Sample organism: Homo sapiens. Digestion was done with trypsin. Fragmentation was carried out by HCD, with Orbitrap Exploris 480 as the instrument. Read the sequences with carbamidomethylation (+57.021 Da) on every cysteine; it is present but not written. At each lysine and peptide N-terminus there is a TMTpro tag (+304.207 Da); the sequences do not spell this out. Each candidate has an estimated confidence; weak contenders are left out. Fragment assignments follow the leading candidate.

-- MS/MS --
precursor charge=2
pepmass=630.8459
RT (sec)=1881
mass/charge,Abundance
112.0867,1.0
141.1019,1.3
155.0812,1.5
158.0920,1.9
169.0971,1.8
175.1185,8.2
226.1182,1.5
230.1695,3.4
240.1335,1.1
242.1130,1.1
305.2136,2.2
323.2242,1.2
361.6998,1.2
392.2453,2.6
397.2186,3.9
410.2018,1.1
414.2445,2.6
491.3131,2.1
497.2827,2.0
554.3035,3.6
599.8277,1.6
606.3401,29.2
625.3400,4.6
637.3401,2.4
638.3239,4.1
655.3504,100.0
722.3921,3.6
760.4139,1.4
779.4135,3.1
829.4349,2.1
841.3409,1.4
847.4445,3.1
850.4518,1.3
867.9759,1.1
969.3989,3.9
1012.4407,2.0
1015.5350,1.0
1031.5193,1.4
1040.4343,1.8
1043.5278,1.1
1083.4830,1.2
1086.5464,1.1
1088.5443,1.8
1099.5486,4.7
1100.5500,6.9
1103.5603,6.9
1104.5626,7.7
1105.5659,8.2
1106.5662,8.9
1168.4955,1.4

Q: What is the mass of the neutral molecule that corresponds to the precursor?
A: 1259.677 Da, where the mass equals 2 times (m/z − 1.00728).

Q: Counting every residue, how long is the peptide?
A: 10 residues long.

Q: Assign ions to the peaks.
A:
y1: 175.1185
y4: 414.2445
y7: 655.3504
b1: 392.2453
b2: 491.3131
b3: 606.3401
b5: 760.4139
b6: 847.4445
b8: 1015.5350
y1-NH3: 158.0920
y4-NH3: 397.2186
y7-H2O: 637.3401
y7-NH3: 638.3239
b6-H2O: 829.4349
PA-CO internal: 141.1019
PG internal: 155.0812
PA internal: 169.0971
PAA internal: 240.1335
PGS internal: 242.1130
PGSPA internal: 410.2018
immonium R-NH3: 112.0867
cleaved tag: 305.2136

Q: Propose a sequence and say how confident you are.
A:
1) SVDPGSPAAR [0.99]

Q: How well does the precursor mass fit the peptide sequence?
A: By calculation the m/z is 630.8470, which means an error of -1.7 ppm.

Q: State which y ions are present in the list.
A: y1, y4 and y7.

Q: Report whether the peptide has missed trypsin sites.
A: None present.